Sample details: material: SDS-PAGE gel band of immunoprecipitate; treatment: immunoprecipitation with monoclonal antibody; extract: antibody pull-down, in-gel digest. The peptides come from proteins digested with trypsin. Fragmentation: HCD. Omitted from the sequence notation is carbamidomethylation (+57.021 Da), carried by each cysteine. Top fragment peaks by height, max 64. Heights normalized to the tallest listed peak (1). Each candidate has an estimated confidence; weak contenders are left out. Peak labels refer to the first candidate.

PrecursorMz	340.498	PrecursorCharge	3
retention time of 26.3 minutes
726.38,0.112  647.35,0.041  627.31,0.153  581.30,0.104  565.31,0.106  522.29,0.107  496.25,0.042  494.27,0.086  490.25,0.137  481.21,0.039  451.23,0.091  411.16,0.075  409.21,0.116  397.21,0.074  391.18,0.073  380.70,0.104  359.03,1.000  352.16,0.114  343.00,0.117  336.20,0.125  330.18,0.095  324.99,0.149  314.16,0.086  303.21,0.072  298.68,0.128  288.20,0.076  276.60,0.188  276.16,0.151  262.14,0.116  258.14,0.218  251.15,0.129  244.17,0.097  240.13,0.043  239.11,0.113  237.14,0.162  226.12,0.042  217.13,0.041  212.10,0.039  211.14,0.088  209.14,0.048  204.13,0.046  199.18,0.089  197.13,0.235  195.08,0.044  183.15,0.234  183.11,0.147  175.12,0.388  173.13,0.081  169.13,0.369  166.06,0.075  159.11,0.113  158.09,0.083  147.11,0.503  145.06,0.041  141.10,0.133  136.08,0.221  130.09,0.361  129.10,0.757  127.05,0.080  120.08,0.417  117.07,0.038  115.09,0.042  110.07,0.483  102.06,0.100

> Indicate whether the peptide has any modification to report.
No, there is none to report.

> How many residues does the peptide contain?
The peptide is 9 residues long.

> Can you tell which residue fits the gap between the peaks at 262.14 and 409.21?
Between the peaks lies a gap of 147.07, matching phenylalanine (F), for which the residue mass is 147.07.

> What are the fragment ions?
147.11: y1 +K
262.14: y2 +D
409.21: y3 +F
522.29: y4 +L
330.18: y5++ +H
380.70: y6++ +T
145.06: b2 +SG
129.10: y1-H2O
130.09: y1-NH3
127.05: b2-H2O
117.07: a2
411.16: GDTH internal
110.07: H immonium
120.08: F immonium

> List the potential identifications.
SGDTHLFDK
Confidence: very strong

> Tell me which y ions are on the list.
y1, y2, y3, y4, y5 and y6.